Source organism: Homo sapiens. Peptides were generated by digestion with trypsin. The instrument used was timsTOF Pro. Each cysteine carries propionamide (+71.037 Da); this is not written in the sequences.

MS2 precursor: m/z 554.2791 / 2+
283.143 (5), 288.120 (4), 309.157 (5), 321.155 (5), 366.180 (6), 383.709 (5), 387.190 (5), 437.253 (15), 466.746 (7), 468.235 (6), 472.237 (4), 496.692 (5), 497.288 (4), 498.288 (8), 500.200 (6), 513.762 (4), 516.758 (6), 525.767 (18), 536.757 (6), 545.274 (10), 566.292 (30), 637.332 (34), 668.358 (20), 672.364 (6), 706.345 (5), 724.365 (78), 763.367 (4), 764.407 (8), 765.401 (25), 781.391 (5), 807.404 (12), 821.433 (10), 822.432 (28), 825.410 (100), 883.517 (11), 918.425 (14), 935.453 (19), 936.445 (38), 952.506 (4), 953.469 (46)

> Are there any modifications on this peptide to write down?
The answer is no.

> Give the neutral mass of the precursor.
From (m/z − 1.00728) × 2 we get 1106.544 Da.

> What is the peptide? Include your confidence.
GPQTSAEVYR
Posterior probability: 0.99

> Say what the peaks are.
437.253: y3
566.292: y4
637.332: y5
724.365: y6
825.410: y7
953.469: y8
525.767: y9^2
283.143: b3
321.155: y2-17
706.345: y6-18
807.404: y7-18
935.453: y8-18
936.445: y8-17
468.235: y8-18^2
516.758: y9-18^2
366.180: b4-18
545.274: prec-18^2
288.120: SAE internal
387.190: SAEV internal

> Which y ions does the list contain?
y3, y4, y5, y6, y7, y8 and y9.

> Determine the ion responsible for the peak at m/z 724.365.
Peak m/z 724.365 -> y6: the last 6 residues (SAEVYR), charge 1+.